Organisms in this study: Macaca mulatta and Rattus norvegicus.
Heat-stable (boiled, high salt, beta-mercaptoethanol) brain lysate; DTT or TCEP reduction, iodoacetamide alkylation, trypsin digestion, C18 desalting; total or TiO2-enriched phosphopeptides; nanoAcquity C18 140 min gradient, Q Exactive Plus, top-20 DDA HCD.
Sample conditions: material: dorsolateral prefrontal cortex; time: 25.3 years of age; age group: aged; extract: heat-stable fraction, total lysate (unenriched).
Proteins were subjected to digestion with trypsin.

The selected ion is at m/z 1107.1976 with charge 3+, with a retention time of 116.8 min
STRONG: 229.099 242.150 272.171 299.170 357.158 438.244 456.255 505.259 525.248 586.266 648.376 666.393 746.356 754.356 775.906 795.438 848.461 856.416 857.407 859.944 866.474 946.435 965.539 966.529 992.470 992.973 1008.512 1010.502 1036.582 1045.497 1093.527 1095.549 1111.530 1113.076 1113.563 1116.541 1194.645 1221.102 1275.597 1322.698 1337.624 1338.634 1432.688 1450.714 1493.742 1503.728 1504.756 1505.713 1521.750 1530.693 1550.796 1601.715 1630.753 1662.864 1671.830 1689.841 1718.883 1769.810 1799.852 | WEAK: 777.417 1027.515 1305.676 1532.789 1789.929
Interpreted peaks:
m/z 272.171: y2
m/z 456.255: y4
m/z 666.393: y6
m/z 795.438: y7
m/z 866.474: y8
m/z 965.539: y9
m/z 1036.582: y10
m/z 1194.645: y12
m/z 1322.698: y13
m/z 1550.796: y15
m/z 775.906: y15^2
m/z 1718.883: y17
m/z 859.944: y17^2
m/z 1789.929: y18
m/z 242.150: b3
m/z 856.416: b8
m/z 1010.502: b10
m/z 1530.693: b14
m/z 1601.715: b15
m/z 1769.810: b17
m/z 1432.688: b28^2
m/z 438.244: y4-18
m/z 648.376: y6-18
m/z 777.417: y7-18
m/z 848.461: y8-18
m/z 1305.676: y13-17
m/z 1532.789: y15-18
m/z 992.470: b10-18
m/z 1093.527: b11-98
m/z 1503.728: b15-98
m/z 1671.830: b17-98
m/z 229.099: internal-PM
m/z 357.158: internal-PMQ
m/z 525.248: internal-PAPMQ
m/z 586.266: internal-PMQSAA
Peptide call: LAGAEEERPGT[+79.9663]PELAPAPMQSAAVAEPLPSPR
Estimated probability: 0.90
Modifications: phosphorylation on T11
Monoisotopic mass: 3318.5956 Da
Precursor mass error: -7.4 ppm
Matched intensity: 64%
Backbone bonds with an ion: 15 of 31
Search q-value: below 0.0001
Organism: Macaca mulatta
Precursor neutral mass: 3318.571 Da